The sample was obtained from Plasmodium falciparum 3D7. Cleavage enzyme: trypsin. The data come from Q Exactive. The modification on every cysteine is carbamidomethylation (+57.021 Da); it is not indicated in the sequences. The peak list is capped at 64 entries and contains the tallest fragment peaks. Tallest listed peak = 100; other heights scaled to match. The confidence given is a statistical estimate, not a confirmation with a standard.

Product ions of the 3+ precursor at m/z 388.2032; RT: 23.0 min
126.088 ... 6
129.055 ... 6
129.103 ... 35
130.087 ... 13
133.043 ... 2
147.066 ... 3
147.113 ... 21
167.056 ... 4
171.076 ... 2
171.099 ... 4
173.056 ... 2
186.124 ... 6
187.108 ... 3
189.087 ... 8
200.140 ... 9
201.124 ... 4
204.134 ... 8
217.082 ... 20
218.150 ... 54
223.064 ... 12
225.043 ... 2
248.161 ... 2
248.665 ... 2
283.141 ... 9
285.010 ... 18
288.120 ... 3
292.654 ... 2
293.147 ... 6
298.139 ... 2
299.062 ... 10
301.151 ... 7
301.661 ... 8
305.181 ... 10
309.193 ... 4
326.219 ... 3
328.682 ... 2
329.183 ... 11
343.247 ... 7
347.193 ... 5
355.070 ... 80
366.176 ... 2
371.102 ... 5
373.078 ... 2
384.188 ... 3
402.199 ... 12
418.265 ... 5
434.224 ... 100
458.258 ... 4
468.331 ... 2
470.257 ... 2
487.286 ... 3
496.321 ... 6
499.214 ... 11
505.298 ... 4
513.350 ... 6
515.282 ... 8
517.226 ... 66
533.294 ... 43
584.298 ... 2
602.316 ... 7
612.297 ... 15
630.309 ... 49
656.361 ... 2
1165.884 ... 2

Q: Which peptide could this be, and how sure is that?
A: N[+0.9840]GKTDIVSEAK 0.99

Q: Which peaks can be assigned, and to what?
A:
129.103 → y1-H2O
130.087 → y1-NH3
147.113 → y1
173.056 → b2
186.124 → internal GK
187.108 → internal VS
189.087 → internal TD-CO
200.140 → y2-H2O
201.124 → y2-NH3
217.082 → internal TD
218.150 → y2
283.141 → b3-H2O
288.120 → internal SEA
301.151 → b3
329.183 → y3-H2O
347.193 → y3
384.188 → b4-H2O
402.199 → b4
434.224 → y4
458.258 → internal KTDI
499.214 → b5-H2O
515.282 → y5-H2O
517.226 → b5
533.294 → y5
602.316 → a6
612.297 → b6-H2O
630.309 → b6

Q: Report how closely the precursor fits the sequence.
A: From the calculated m/z, 388.2032, an error of 0.0 ppm follows.

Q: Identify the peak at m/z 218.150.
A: The signal at m/z 218.150 corresponds to y2, namely the last 2 residues (AK), charge 1+.

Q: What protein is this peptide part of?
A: Merozoite surface protein 7 (PF3D7_1335100, Q8IDX8), residues 280 to 290.